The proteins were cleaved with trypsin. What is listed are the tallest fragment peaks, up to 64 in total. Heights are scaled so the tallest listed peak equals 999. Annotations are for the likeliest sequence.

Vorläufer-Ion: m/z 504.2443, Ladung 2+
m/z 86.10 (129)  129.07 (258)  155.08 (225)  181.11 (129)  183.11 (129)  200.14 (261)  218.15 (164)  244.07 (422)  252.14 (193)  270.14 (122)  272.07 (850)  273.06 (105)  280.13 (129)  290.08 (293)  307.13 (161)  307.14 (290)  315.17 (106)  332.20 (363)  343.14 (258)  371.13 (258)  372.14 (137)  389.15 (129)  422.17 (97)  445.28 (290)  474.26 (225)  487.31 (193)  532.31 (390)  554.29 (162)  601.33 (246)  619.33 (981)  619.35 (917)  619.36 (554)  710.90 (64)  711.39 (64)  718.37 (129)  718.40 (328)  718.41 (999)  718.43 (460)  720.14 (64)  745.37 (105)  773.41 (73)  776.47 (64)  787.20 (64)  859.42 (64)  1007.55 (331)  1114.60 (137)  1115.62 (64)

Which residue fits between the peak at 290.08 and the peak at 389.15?
A gap of 99.07 fits valine (V), residue mass 99.07.

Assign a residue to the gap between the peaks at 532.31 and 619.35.
The spacing of 87.04 matches serine (S), whose residue mass is 87.03.

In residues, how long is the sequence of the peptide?
Residues: 9.

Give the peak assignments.
m/z 218.15: y2
m/z 332.20: y3
m/z 445.28: y4
m/z 532.31: y5
m/z 619.35: y6
m/z 718.41: y7
m/z 290.08: b2
m/z 389.15: b3
m/z 315.17: y3-NH3
m/z 601.33: y6-H2O

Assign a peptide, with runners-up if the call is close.
EC[Carbamidomethyl]VSSLNAK
Confidence: confident, 99%
Competing matches: nothing close

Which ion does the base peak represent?
You are looking at y7 at m/z 718.41, which corresponds to the last 7 residues (VSSLNAK), charge 1+.

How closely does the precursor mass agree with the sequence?
The mass error is -1.3 ppm, as the calculated m/z is 504.2449.

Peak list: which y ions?
y2, y3, y4, y5, y6 and y7.